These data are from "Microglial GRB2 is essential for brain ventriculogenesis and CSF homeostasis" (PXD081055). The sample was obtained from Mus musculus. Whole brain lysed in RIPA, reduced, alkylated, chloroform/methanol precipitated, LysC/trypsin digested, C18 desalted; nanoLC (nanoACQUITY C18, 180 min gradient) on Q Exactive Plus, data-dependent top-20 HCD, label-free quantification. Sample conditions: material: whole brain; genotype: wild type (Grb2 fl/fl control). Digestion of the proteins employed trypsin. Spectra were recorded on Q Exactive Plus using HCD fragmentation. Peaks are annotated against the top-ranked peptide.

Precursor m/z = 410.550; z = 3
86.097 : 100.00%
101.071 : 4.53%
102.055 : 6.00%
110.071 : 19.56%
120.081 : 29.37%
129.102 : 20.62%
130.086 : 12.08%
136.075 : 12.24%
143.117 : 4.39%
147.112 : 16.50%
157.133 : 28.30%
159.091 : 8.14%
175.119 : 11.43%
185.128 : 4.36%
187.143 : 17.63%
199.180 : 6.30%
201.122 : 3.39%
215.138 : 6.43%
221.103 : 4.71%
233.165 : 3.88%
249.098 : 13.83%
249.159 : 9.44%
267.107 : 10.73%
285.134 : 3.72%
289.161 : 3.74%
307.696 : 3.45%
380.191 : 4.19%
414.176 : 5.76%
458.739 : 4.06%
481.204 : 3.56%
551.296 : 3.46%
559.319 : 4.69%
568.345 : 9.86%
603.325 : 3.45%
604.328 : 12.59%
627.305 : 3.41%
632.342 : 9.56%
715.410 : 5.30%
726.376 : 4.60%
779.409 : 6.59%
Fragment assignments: {"147.112": "y1+", "632.342": "y5+", "779.409": "y6+", "458.739": "y7++", "185.128": "b2+", "129.102": "y1-H2O+", "130.086": "y1-NH3+", "568.345": "y5-CH4SO+", "715.410": "y6-CH4SO+", "157.133": "a2+", "249.098": "int. EH-H2O", "267.107": "int. EH", "285.134": "int. HF", "380.191": "int. LEH", "414.176": "int. EHF", "86.097": "imm(L/I)", "101.071": "imm(Q)", "102.055": "imm(E)", "110.071": "imm(H)", "120.081": "imm(F)"}
Call: ALEHFPM(+15.99)LQK
Conf.: 0.99
Calculated mass: 1228.6274 Da; Bond coverage: 5 of 9; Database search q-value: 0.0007; Protein: Glycerol-3-phosphate dehydrogenase, mitochondrial (Gpd2, Q64521); Residues: 200-209; Precursor neutral mass: 1228.628 Da; Residues whose order the peaks leave open: A1-L2, P6-Q9